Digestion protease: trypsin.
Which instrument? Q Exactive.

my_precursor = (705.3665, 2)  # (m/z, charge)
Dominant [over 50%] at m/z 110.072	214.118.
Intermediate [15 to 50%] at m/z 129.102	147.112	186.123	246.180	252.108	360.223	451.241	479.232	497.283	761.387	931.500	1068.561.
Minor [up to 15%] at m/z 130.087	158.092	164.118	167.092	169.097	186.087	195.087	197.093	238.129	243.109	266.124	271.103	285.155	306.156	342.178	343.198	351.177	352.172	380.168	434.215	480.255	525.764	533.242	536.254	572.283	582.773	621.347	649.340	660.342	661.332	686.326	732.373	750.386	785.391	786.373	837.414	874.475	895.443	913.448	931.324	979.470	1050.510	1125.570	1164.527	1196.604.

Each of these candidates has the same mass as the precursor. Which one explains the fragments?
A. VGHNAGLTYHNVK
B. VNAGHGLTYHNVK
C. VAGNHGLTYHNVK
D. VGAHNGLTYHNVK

Result: B, VNAGHGLTYHNVK. Per candidate, the matched b and y ions number 16 for A, 22 for B, 18 for C and 16 for D.

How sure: 0.99
Assignments:
- 110.072: immonium H
- 214.118: b(2)
- 931.500: y(8)
- 360.223: y(3)
- 147.112: y(1)
- 451.241: a(5)
- 129.102: y(1)-H2O
- 497.283: y(4)
- 186.123: a(2)
- 761.387: y(6)
- 479.232: b(5)
- 252.108: HN internal
- 1068.561: y(9)
- 246.180: y(2)
- 285.155: b(3)
- 536.254: b(6)
- 195.087: GH internal
- 186.087: NA internal
- 130.087: y(1)-NH3
- 660.342: y(5)
- 913.448: b(9)
- 167.092: GH-CO internal
- 266.124: AGH internal
- 1050.510: b(10)
- 649.340: b(7)
- 1196.604: y(11)
- 197.093: b(2)-NH3
- 750.386: b(8)
- 874.475: y(7)
- 343.198: y(3)-NH3
- 621.347: a(7)
- 1125.570: y(10)
- 895.443: b(9)-H2O
- 380.168: NAGH internal
- 732.373: b(8)-H2O
- 480.255: y(4)-NH3
- 351.177: HNV internal
- 342.178: b(4)
- 582.773: b(11)(2+)
- 525.764: b(10)(2+)
- 243.109: NAG internal
- 158.092: NA-CO internal